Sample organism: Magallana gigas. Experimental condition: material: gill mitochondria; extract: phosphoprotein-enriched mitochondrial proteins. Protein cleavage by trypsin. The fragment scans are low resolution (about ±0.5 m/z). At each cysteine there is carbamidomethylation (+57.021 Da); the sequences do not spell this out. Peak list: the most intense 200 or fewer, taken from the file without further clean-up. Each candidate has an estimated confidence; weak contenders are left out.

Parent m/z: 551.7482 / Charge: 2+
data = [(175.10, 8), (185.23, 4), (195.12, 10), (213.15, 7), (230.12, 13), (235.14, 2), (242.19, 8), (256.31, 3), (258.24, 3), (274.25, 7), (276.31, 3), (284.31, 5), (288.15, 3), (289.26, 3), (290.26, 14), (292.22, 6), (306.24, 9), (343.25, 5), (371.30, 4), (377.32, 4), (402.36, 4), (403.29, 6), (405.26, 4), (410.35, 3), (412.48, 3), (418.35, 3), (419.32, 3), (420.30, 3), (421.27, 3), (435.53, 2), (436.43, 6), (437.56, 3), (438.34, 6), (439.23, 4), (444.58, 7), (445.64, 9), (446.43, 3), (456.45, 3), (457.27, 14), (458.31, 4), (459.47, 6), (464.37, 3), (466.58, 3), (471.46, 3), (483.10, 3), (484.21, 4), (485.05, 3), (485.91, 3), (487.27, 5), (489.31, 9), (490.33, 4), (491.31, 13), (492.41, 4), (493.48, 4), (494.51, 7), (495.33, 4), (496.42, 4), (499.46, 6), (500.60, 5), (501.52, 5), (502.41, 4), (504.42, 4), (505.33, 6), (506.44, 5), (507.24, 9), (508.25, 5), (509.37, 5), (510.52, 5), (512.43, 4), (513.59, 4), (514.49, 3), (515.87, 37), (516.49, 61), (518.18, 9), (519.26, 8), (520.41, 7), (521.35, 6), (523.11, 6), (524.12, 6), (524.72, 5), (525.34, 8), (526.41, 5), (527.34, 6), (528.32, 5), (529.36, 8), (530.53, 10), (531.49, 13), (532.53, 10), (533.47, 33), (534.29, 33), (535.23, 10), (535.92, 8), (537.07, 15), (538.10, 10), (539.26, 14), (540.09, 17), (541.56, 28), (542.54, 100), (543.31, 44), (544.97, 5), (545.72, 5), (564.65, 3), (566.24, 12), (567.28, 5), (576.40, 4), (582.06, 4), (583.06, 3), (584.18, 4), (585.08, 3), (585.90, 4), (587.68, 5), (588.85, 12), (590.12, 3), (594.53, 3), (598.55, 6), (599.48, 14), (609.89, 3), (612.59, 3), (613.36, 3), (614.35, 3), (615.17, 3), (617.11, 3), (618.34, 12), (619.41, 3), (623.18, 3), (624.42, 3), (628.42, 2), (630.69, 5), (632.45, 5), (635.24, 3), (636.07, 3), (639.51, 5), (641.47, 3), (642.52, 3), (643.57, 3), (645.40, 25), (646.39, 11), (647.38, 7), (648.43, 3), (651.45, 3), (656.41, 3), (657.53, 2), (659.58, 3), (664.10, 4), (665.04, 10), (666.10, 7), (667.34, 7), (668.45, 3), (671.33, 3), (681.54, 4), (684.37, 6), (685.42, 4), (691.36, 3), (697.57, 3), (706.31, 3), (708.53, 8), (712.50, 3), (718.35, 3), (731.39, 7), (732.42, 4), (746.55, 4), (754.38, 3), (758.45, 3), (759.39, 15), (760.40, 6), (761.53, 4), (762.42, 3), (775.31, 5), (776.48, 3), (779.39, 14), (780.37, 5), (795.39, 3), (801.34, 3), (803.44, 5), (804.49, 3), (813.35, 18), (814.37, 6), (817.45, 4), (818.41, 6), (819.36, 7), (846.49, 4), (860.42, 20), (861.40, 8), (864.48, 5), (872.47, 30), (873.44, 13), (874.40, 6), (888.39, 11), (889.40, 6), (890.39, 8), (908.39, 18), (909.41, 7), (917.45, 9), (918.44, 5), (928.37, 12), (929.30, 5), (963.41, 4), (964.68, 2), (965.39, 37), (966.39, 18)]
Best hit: HGENVFEDR (confidence 0.99)
Molecular formula: C46H67N15O17
Theoretical neutral mass: 1101.4839 Da
Matched intensity: 20%
Backbone bonds with an ion: 7 of 8
Precursor neutral mass: 1101.482 Da
Stretches of unproven order: N4-V5
Annotation:
175.10  y1+
290.26  y2+
566.24  y4+
779.39  y6+
908.39  y7+
965.39  y8+
195.12  b2+
684.37  b6+
813.35  b7+
928.37  b8+
890.39  y7-H2O+
542.54  precursor-H2O++
567.28  y4+ isotope
780.37  y6+ isotope
814.37  b7+ isotope
909.41  y7+ isotope
929.30  b8+ isotope
966.39  y8+ isotope